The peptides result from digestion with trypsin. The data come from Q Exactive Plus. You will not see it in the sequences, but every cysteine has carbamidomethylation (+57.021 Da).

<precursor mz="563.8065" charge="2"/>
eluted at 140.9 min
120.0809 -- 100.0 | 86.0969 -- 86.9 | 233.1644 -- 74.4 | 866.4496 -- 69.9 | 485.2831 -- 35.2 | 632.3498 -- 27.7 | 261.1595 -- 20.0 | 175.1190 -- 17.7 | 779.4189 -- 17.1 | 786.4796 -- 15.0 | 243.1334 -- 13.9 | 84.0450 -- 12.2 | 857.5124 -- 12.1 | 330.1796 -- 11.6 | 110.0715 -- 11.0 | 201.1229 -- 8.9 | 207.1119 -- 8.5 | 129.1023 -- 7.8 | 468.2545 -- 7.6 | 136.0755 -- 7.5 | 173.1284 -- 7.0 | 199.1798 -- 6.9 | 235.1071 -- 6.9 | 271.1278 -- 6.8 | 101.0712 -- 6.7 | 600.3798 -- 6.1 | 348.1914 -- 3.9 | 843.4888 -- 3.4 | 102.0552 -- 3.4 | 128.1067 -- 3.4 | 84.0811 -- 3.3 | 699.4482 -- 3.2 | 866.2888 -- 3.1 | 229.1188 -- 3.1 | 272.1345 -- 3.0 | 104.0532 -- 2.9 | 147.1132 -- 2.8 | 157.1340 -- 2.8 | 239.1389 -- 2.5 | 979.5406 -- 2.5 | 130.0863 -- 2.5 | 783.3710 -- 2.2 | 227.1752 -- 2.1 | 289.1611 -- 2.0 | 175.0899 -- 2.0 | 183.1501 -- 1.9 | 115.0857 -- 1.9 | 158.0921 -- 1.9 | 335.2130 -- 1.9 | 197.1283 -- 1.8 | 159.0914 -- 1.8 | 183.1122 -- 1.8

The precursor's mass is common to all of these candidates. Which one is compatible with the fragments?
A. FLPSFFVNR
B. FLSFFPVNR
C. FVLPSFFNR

B - FLSFFPVNR.

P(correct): 0.99
Ion assignments: {"86.0969": "imm(L/I)", "120.0809": "imm(F)", "158.0921": "y1-NH3", "173.1284": "int(LS-CO)", "175.1190": "y1", "183.1122": "int(LS-H2O)", "197.1283": "int(PV)", "201.1229": "int(LS)", "207.1119": "int(SF-CO)", "233.1644": "a2", "235.1071": "int(SF)", "261.1595": "b2", "272.1345": "y2-NH3", "289.1611": "y2", "330.1796": "b3-H2O", "348.1914": "b3", "468.2545": "y4-NH3", "485.2831": "y4", "632.3498": "y5", "779.4189": "y6", "866.4496": "y7", "979.5406": "y8"}